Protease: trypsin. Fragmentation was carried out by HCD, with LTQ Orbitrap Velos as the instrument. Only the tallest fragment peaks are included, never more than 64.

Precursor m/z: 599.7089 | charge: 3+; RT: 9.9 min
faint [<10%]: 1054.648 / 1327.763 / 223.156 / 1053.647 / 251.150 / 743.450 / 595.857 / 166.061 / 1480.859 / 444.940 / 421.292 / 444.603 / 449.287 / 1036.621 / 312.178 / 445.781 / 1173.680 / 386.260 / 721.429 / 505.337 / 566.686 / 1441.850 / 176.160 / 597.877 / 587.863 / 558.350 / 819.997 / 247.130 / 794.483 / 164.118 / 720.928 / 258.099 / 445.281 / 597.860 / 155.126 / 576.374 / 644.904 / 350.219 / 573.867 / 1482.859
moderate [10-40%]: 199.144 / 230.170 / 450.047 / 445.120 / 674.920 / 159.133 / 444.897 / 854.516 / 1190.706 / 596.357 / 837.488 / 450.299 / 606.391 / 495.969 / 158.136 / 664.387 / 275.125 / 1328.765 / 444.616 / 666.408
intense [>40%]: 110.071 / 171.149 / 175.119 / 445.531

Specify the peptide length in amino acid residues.
12 residues long.

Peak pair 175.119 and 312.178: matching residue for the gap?
Observed 137.059, residue mass 137.059, matched to histidine (H).

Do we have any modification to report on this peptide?
Yes. To be listed: a TMT 6/10/11-plex tag on K6 and a TMT 6/10/11-plex tag on K9.

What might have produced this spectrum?
VVIHHK(tmt)GGK(tmt)AHR
Reliability: very high

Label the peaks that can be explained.
110.071 H immonium
171.149 a2
175.119 y1
199.144 b2
230.170 whole tag
674.920 y8²⁺
854.516 y6
837.488 y6-NH3
606.391 y7²⁺
495.969 y9³⁺
666.408 y8-NH3²⁺
743.450 y9²⁺
421.292 a4
449.287 b4
312.178 y2
566.686 y11³⁺
597.877 y7-NH3²⁺
350.219 internal-VIH